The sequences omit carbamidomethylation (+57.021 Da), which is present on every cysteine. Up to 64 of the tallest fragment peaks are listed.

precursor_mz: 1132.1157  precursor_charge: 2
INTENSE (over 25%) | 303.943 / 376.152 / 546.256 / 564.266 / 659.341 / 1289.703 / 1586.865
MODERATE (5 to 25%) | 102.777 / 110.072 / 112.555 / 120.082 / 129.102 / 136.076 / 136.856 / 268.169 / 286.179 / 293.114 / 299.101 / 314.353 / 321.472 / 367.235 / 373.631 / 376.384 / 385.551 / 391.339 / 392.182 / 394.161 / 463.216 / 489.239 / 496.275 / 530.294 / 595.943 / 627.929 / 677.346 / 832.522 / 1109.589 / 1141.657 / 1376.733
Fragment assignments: y7 = 832.522, y12 = 1289.703, y13 +S = 1376.733, y15 +PL = 1586.865, b4 = 463.216, b5 +T = 564.266, b6 +I = 677.346, y1-H2O = 129.102, b5-H2O = 546.256, b6-H2O = 659.341, int. YE = 293.114, int. YET-H2O = 376.152, int. VYE = 392.182, int. YET = 394.161, imm. F = 120.082, imm. Y = 136.076
Ranking:
- AVYETIPLSPGMGDLLQFIAK	strong
Modifications: none
Molecular formula: C105H167N23O30S
Calculated mass: 2262.1970 Da
Explained intensity: 61%
Protein match: Phosphoethanolamine/phosphocholine phosphatase (Phospho1, Q8R2H9)
Residues the ladder does not order: A1-E4, P7-L8, P10-D14, L15-K21

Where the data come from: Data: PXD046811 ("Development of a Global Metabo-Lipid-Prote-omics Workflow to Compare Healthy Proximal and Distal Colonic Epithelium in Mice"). Sample from Mus musculus. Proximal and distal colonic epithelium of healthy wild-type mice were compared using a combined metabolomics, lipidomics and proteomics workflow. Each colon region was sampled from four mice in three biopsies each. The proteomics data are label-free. Digestion enzyme: trypsin. Fragment spectra were generated by HCD and measured on Q Exactive HF-X.